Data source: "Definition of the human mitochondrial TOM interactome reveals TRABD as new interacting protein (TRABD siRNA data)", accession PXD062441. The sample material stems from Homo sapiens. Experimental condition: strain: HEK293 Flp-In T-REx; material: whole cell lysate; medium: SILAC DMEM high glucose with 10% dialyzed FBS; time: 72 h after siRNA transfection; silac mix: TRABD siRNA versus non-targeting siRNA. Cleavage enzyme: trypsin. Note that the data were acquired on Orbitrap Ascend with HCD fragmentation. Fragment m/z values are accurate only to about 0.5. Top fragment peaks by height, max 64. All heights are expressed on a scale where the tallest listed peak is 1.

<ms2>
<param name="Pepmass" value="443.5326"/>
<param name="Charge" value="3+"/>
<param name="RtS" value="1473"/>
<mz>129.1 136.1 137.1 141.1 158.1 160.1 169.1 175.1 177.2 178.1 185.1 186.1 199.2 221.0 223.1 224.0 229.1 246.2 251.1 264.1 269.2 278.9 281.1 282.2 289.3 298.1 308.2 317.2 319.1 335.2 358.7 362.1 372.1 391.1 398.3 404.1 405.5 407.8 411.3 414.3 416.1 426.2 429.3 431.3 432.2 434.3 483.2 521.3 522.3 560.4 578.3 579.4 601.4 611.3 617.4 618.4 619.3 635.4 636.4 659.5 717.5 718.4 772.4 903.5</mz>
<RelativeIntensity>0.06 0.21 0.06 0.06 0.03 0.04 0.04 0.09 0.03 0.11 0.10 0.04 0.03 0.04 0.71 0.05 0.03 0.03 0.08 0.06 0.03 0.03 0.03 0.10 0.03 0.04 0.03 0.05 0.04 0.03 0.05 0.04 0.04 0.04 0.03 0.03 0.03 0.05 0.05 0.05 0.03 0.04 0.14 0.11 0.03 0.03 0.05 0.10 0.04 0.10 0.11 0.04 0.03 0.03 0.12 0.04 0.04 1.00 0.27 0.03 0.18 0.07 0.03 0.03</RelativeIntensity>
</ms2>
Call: GAC(cam)HGQTGMFPR(+10)
Conf.: 99%
Formula: C48[13C]6H83N15[15N]4O16S2
Monoisotopic mass: 1327.5789 Da
Precursor mass error: -2.2 ppm
Intensity explained: 16%
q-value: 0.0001
Protein: Growth factor receptor-bound protein 2 (GRB2, P62993)
Organism: Homo sapiens
Order not fixed by the main ion series: G1-A2
Assigned peaks:
- 129.1: b2
- 185.1: y1
- 282.2: y2
- 289.3: b3
- 411.3: y3-H2O
- 426.2: b4
- 429.3: y3
- 483.2: b5
- 560.4: y4
- 611.3: b6
- 617.4: y5
- 618.4: y5+i
- 903.5: y8